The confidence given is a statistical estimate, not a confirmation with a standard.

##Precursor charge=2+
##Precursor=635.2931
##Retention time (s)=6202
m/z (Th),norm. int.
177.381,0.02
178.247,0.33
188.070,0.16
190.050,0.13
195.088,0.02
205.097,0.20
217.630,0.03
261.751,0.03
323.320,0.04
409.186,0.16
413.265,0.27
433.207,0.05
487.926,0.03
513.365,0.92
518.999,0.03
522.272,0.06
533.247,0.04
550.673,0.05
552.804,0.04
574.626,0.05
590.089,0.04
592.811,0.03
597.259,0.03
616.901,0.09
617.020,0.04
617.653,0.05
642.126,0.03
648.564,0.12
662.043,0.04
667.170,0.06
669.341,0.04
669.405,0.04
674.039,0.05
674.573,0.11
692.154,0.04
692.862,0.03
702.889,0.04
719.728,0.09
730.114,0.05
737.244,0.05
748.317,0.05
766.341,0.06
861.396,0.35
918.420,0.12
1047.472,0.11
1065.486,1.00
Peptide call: QEFVEDLGFW [high]
Modifications: none | Formula: C61H80N12O18 | Intensity explained: 40% | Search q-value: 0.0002 | Protein match: Ankyrin repeat domain-containing protein 46 (ANKRD46, Q86W74) | Position in protein: 184-193 | Protein's organism: Homo sapiens | Neutral mass: 1268.572 Da | Residues the ladder does not order: Q1-V4, E5-D6
Matched peaks: b9 = 1065.486; b7 = 861.396; y1 = 205.097; y3 = 409.186; b8 = 918.420; b9-H2O = 1047.472; y6 = 766.341; y4 = 522.272; b6 = 748.317; internal DLGF = 433.207

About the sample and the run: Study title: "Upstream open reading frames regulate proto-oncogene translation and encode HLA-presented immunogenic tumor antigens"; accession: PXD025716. Sample origin: Homo sapiens. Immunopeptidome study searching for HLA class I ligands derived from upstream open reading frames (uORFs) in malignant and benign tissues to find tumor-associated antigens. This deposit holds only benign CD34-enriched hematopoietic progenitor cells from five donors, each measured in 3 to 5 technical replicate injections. The sample: material: CD34-enriched hematopoietic progenitor cells from mobilized blood; clinical group: benign (no hematological malignancy); extract: HLA class I peptides (W6/32 immunoaffinity); method: nano-LC-MS/MS, Orbitrap Fusion Lumos, CID, positive. Enzyme field: none; sample not digested. Peptides were fragmented with CID.